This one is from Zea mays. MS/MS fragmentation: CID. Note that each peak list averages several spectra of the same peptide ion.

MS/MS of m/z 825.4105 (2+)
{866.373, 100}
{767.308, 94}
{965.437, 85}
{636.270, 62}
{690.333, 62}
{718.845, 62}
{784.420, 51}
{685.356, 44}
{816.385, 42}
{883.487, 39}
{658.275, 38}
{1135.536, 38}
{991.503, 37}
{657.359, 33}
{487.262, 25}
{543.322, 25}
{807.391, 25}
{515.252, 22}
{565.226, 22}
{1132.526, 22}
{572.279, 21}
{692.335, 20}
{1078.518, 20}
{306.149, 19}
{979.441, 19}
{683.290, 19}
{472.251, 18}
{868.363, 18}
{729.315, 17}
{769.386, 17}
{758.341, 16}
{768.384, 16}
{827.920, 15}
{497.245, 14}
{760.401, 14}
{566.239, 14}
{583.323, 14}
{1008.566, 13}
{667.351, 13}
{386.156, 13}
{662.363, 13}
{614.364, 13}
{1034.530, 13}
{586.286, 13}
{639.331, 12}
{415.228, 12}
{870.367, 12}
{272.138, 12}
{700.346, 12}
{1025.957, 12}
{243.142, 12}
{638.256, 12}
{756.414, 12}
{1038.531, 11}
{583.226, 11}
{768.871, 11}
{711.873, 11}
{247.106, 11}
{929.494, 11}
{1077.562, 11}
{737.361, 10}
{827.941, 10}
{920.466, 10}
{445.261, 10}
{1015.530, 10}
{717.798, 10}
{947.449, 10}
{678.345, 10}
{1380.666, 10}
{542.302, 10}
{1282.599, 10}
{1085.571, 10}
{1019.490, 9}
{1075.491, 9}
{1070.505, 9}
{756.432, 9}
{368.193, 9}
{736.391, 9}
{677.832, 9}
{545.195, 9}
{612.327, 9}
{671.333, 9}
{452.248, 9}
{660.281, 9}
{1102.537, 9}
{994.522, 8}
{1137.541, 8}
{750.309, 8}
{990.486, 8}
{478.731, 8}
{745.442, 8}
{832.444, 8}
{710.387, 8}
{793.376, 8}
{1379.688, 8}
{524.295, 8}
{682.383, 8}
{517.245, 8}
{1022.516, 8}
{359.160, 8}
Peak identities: 866.373: y8, 767.308: y7, 965.437: y9, 636.270: y6, 690.333: y13 2+, 718.845: y14 2+, 784.420: b9, 685.356: b8, 816.385: precursor-H2O 2+, 883.487: b10, 1135.536: y11, 657.359: a8, 487.262: a6, 515.252: b6, 565.226: y5, 572.279: b7, 1078.518: y10, 306.149: y2, 768.384: y15 2+, 497.245: b6-H2O, 566.239: y5 isotope, 667.351: b8-H2O, 415.228: internal-PFGL, 947.449: y9-H2O, 1282.599: y12, 1085.571: b12, 756.432: a9, 368.193: b5, 1379.688: y13, 359.160: internal-GPFG
Candidate peptides:
* GGVGPFGLVVMASGDMR [confident]
Share of listed intensity explained: 53% | Residues whose order the peaks leave open: S13-D15, M16-R17